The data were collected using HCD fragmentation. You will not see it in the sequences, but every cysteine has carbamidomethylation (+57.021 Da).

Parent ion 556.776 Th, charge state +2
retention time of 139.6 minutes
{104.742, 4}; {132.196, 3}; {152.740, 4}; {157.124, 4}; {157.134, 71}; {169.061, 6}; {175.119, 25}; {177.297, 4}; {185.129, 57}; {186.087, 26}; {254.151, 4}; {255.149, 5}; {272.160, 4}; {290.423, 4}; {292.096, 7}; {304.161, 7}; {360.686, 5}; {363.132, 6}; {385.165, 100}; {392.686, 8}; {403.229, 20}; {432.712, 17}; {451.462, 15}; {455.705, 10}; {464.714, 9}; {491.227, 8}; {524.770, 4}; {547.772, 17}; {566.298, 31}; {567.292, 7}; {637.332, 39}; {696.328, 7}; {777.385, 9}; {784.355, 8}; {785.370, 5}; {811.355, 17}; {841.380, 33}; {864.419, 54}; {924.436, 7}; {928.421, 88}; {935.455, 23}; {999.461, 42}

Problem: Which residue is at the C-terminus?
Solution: Arginine, R.

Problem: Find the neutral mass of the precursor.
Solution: Multiplying (m/z − 1.00728) by 2 gives a neutral mass of 1111.537 Da.

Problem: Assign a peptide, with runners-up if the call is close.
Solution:
1. IASGM[Oxidation]AYVER (confidence 99%)

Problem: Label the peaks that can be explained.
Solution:
- a2, 157.13
- y1, 175.12
- b2, 185.13
- b3-H2O, 254.15
- b3, 272.16
- internal-SGM[Oxidation], 292.10
- y2, 304.16
- y6-CH4SO 2+, 360.69
- internal-ASGM[Oxidation], 363.13
- y6 2+, 392.69
- y3, 403.23
- y8-CH4SO 2+, 432.71
- y8-H2O 2+, 455.71
- y8 2+, 464.71
- y9-H2O 2+, 491.23
- p-H2O 2+, 547.77
- y4, 566.30
- y5, 637.33
- y7-CH4SO, 777.39
- y6, 784.36
- y7, 841.38
- y8-CH4SO, 864.42
- y8, 928.42
- y9-CH4SO, 935.46
- y9, 999.46

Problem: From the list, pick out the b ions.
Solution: b2 and b3.

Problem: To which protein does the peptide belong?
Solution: Proto-oncogene tyrosine-protein kinase Src (SRC, P12931), residues 373 to 382.

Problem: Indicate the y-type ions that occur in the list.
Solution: y1, y2, y3, y4, y5, y6, y7, y8 and y9.